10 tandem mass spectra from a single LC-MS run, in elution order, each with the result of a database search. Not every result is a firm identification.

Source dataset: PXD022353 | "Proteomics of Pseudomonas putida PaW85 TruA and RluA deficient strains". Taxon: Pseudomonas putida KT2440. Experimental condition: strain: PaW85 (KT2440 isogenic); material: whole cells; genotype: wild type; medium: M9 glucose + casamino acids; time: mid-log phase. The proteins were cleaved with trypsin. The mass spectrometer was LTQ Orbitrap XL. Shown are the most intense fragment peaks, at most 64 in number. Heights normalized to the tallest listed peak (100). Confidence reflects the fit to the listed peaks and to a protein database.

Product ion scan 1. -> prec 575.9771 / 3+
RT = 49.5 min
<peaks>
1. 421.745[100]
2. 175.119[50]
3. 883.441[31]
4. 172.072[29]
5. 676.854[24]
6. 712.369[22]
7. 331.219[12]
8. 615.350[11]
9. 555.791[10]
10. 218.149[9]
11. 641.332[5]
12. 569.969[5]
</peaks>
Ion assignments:
y1 175.12
y5 615.35
y7++ 421.75
b2 172.07
b10 883.44
b12++ 555.79
y12-NH3++ 641.33
y13-NH3++ 676.85
y14-NH3++ 712.37
parent-NH3+++ 569.97
Call: GNLAAGGRGEARPLTER as its M+1 isotope
Est. probability: 75%
Other possibilities: something unlisted (prob. 25%)

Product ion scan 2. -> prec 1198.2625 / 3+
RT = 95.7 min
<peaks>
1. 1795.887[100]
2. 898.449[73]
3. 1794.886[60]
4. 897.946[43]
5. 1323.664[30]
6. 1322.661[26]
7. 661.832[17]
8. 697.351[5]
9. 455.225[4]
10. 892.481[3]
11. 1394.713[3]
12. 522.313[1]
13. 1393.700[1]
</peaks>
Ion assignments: no ion series assigned
Call: no confident match

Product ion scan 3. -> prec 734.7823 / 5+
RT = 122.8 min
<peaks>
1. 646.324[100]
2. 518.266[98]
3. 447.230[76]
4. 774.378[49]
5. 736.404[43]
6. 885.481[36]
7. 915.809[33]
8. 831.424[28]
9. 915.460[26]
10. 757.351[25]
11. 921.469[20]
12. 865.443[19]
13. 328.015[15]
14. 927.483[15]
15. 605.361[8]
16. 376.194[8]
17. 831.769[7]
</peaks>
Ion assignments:
y3 376.19
y4 447.23
y5 518.27
y6 646.32
y7 774.38
b26+++ 927.48
y7-NH3 757.35
Call: ASSYSVVKREDRPTSSKPSAPFITSTLQQAASNR as its M+3 isotope
Est. probability: 20%
Other possibilities: ASSYTIAKREDRPTSSKPSAPFITSTLQQAASNR as its M+3 isotope (prob. 20%); VSSYSVAKREDRPTSSKPSAPFITSTLQQAASNR as its M+3 isotope (prob. 15%); something unlisted (prob. 45%)

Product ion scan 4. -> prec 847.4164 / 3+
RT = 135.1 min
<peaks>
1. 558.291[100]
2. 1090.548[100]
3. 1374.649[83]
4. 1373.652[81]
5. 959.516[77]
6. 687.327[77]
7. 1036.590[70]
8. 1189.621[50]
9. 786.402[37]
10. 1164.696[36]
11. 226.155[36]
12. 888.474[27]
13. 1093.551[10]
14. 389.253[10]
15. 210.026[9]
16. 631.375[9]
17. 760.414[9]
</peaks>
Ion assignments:
y3 389.25
y5 631.38
y6 760.41
y7 888.47
y8 959.52
y9 1090.55
y10 1189.62
b7-H2O 687.33
Call: GGRSPSYTEAQGSAVMAQEEITIR as its M+2 isotope
Est. probability: 90%
Explained intensity: 44%
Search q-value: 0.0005

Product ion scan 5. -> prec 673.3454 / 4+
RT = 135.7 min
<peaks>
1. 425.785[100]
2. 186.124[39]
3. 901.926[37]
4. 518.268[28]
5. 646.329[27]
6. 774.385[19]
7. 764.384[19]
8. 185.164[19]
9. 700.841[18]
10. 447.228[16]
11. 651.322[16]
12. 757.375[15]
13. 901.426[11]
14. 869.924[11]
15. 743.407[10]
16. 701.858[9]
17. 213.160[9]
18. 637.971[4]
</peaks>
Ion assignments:
y4 447.23
y5 518.27
y6 646.33
y7 774.39
b8 901.43
b13++ 700.84
b14++ 757.38
Call: EDRPTSSKPSAPFITSTLQQAASNR as its M+1 isotope
Est. probability: 90%
Explained intensity: 33%
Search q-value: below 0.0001

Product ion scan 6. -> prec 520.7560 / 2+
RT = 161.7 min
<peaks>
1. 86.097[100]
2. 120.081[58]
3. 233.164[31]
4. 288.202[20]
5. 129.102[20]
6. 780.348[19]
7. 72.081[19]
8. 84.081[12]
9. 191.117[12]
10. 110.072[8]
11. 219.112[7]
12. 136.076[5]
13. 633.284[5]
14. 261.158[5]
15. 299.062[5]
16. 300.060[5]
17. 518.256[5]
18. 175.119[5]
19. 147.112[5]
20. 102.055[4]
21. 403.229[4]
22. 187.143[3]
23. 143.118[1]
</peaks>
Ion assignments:
y1 175.12
y2 288.20
y3 403.23
y4 518.26
y5 633.28
y6 780.35
b2 261.16
a2 233.16
L/I immonium 86.10
F immonium 120.08
Call: LFFDN(deam)DLR
Est. probability: 98%
Explained intensity: 71%
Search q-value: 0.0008

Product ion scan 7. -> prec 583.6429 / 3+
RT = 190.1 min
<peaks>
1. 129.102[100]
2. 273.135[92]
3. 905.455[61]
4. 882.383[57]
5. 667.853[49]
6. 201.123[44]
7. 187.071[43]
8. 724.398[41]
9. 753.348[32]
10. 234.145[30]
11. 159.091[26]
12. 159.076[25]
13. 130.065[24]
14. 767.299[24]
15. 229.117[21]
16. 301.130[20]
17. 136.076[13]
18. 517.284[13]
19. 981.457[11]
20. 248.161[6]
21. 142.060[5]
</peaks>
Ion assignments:
y2 234.15
y9 905.46
y10++ 517.28
y13++ 667.85
y14++ 724.40
b2 301.13
y1-H2O 129.10
a2 273.14
internal DL-CO 201.12
internal DL 229.12
W immonium 159.09
Call: NWLGLMKGDLAESVSK as its M+1 isotope
Est. probability: 90%
Explained intensity: 67%
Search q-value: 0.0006

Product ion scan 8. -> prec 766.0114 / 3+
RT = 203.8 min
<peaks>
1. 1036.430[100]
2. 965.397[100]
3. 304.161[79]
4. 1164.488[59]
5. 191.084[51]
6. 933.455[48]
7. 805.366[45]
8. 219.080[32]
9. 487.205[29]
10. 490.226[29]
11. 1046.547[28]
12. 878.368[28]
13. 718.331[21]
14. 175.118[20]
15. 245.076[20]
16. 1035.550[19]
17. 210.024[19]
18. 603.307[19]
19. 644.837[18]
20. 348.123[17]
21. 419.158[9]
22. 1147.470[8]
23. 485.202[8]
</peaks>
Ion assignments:
y1 175.12
y2 304.16
y4 490.23
y5 603.31
y6 718.33
y7 878.37
y8 965.40
y9 1036.43
y10 1164.49
y10-NH3 1147.47
internal DE 245.08
internal M(ox)EA 348.12
internal SYYA 485.20
Call: SM(ox)EAVSYYAIQASC(cam)DLADER as its M+1 isotope
Est. probability: 90%
Explained intensity: 63%
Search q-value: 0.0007

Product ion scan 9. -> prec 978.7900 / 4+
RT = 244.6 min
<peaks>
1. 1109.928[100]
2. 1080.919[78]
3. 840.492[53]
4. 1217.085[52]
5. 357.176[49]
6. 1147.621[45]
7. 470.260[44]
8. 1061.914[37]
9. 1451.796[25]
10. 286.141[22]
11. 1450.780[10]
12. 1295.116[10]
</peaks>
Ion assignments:
y7 840.49
y25++ 1450.78
y28+++ 1061.91
y29+++ 1080.92
y30+++ 1109.93
y31+++ 1147.62
b3 286.14
b4 357.18
b5 470.26
Call: GLDALLSGPSVSALEEQAVKIDQKELQHLPVELVQR as its M+2 isotope
Est. probability: 30%
Other possibilities: GLDALLSGPSVSALEEQAVKIDQKELQHLPVEVIQR as its M+2 isotope (prob. 30%); something unlisted (prob. 40%)

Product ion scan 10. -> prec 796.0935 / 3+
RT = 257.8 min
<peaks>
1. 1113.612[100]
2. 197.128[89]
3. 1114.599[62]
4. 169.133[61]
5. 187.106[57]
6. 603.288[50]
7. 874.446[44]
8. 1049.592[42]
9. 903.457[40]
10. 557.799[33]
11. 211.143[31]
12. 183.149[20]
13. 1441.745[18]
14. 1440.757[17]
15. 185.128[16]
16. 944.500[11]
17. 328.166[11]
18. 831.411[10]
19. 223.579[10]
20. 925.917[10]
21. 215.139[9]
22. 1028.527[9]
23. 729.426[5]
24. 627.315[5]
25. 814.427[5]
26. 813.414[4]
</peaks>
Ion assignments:
y3++ 197.13
y5 627.32
y7 903.46
y12 1440.76
b2 187.11
b9 831.41
b10 944.50
y9-CH4SO 1049.59
b9-H2O 813.41
internal IP-CO 183.15
internal AI 185.13
internal IP 211.14
internal PVM 328.17
Call: SVVTQASSAIPVMPLYLSM(ox)VFK as its M+2 isotope
Est. probability: 90%
Explained intensity: 46%
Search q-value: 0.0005